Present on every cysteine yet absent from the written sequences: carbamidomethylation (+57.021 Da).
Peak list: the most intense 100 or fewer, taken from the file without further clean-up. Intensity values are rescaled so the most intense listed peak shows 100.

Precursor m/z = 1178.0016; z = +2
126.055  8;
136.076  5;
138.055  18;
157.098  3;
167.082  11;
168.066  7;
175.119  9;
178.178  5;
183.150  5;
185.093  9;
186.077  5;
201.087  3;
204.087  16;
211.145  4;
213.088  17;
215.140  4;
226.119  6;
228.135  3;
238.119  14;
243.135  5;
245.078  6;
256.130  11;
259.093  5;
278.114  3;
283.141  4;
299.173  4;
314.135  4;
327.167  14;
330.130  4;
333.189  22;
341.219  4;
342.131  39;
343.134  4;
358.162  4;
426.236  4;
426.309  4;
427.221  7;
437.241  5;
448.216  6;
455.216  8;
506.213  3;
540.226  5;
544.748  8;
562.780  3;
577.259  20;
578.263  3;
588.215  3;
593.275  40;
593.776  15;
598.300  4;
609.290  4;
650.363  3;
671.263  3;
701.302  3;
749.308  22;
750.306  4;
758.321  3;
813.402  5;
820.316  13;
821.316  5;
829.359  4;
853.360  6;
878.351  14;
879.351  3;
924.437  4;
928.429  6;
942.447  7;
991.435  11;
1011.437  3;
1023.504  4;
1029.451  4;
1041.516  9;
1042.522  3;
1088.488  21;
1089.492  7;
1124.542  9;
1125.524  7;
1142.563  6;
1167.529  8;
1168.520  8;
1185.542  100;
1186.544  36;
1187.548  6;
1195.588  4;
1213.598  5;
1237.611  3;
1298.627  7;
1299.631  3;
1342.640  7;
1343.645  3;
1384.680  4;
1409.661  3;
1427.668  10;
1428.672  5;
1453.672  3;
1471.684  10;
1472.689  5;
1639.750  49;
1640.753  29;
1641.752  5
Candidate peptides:
1) LEEDVDLGYVEDGTPCGPQMM (45%)
2) M(+15.99)SYGGSTCHAYSNTRDRYGR (10%)
3) other (45%)
The evidence is split between these peptides.
Precursor neutral mass: 2353.989 Da
Assigned peaks for the first candidate:
820.316: y7
243.135: b2
136.076: immonium Y
821.316: y7 iso1
215.140: a2
506.213: y4
701.302: b6

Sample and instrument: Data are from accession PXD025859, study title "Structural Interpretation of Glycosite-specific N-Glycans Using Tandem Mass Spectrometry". The sample: organism: Mus musculus; material: brain; treatment: untreated; extract: MAX glycopeptide enrichment. Proteolytic enzyme: trypsin. Setup: Orbitrap Fusion Lumos, HCD.